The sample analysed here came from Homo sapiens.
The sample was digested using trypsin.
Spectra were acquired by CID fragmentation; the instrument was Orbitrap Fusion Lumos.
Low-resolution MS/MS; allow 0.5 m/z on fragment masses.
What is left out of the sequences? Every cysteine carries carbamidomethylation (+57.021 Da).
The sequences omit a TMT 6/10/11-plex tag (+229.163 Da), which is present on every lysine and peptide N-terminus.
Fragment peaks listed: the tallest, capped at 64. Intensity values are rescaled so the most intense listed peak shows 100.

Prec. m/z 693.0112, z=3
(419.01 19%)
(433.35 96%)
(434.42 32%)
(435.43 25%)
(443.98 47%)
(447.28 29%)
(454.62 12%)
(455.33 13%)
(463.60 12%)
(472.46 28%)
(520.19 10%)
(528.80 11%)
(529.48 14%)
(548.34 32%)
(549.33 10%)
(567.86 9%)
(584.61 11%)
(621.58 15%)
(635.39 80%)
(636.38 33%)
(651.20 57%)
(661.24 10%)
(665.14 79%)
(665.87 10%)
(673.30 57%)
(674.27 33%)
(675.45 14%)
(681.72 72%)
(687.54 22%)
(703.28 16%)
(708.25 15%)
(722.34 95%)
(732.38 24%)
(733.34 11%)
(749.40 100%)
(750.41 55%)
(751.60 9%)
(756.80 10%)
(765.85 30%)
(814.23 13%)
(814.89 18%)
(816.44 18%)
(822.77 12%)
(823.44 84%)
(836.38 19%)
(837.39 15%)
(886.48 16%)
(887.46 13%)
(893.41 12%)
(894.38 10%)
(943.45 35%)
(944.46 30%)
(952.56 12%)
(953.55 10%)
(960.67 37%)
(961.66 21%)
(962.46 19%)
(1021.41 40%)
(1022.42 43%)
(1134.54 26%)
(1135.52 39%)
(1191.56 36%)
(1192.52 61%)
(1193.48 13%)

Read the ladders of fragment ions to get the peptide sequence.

The precursor, m/z 693.0112 with charge state 3+, has neutral mass 2076.012 Da.

Start at 19.018 (water plus a proton) and follow the y series from the C-terminus:
y2 433.35: +414.33 = maybe G + K(+229.16); order not shown
y3 548.34: +114.99 = D
y4 635.39: +87.05 = S
y5 749.40: +114.01 = N
y6 886.48: +137.08 = H
y7 943.45: +56.97 = G
The whole peptide (MH+) lies 1133.57 above the last y ion, matching a gap that this step does not resolve

Series: b; read from: N-terminus; start: a proton (1.007):
b2 447.28: +446.27 = maybe C(+57.02) + G, after taking off the terminal +229.16; order not shown
b4 673.30: +226.02 = maybe E + P, or L/I + L/I; order not shown
b5 836.38: +163.08 = Y
b6 893.41: +57.03 = G
b7 1021.41: +128.00 = Q
b8 1134.54: +113.13 = L/I
b9 1191.56: +57.02 = G

So far the sequence reads {446.27}{226.02}YGQLGHNSD{414.33}, with masses in place of the unread parts. Any L could be I.

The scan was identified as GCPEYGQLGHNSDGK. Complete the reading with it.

[TMT6plex]-GC[Carbamidomethyl] weighs 446.215, for the gap of 446.27.
PE weighs 226.095, for the gap of 226.02.
GK[TMT6plex] weighs 414.279, for the gap of 414.33.
The peptide's calculated mass is 2076.010 Da.

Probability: 99%
Ion assignments: 433.35 y2; 434.42 y2 isotope; 447.28 b2; 472.46 y7^2+; 528.80 y8^2+; 548.34 y3; 549.33 y3 isotope; 567.86 b8^2+; 621.58 y10^2+; 635.39 y4; 636.38 y4 isotope; 665.14 b10^2+; 673.30 b4; 732.38 y5-NH3; 733.34 y5-NH3 isotope; 749.40 y5; 750.41 y5 isotope; 765.85 b12^2+; 822.77 b13^2+; 836.38 b5; 886.48 y6; 893.41 b6; 943.45 y7; 1021.41 b7; 1134.54 b8; 1191.56 b9